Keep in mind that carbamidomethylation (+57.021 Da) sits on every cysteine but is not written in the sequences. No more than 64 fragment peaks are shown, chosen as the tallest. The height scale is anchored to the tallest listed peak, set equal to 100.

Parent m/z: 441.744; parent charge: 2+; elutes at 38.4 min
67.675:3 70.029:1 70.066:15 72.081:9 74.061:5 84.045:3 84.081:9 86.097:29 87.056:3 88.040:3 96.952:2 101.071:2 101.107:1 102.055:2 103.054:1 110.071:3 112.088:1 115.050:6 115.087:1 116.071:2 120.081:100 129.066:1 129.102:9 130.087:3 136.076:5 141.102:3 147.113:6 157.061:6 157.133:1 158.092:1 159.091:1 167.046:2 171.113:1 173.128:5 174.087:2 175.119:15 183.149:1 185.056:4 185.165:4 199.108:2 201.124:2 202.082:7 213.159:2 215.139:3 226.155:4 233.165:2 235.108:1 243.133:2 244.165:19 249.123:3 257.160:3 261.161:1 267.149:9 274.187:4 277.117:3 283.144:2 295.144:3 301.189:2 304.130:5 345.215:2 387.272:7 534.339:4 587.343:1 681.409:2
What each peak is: y1 +R (175.119), y2 +V (274.187), y3 +L (387.272), y4 +F (534.339), y5 +F (681.409), b2 +SN (202.082), y1-NH3 (158.092), y2-NH3 (257.160), b2-NH3 (185.056), a2 (174.087), internal LV-CO (185.165), internal LV (213.159), internal FL-CO (233.165), internal FL (261.161), internal FF-CO (267.149), internal FF (295.144), imm. V (72.081), imm. L/I (86.097), imm. N (87.056), imm. R-NH3 (112.088), imm. F (120.081)
Best hit: SNFFLVR
Posterior probability: 99%
Modified residues: none | Molecular formula: C42H63N11O10 | Matched intensity: 58% | Cleavages seen: 5 of 6 | Measured neutral mass: 881.473 Da | Residues the ladder does not order: S1-N2

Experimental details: Proteins were digested with trypsin. Precursors were fragmented using HCD.